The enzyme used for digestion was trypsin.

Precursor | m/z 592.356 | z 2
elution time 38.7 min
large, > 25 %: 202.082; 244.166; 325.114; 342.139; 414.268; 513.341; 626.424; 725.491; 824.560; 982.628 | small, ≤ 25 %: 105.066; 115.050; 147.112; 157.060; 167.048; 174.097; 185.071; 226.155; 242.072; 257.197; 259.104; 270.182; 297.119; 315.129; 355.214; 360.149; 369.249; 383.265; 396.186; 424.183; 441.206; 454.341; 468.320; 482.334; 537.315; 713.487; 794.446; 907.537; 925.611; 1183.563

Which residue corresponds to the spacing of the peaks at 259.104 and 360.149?
The two peaks differ by 101.045; this matches threonine (T), residue mass 101.048.

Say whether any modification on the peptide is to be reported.
Modifications to report: none.

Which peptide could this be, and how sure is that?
{"SNGTVVLVGLPK": "99%"}

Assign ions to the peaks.
y1: 147.11
b2: 202.08
y2-H2O: 226.16
y2: 244.17
b3: 259.10
internal LVG: 270.18
b4-H2O: 342.14
b4: 360.15
internal VLVG: 369.25
internal LVGL: 383.27
y4: 414.27
b5-H2O: 441.21
y5: 513.34
y6: 626.42
y7: 725.49
y8: 824.56
y9: 925.61
y10: 982.63

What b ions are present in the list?
b2, b3 and b4.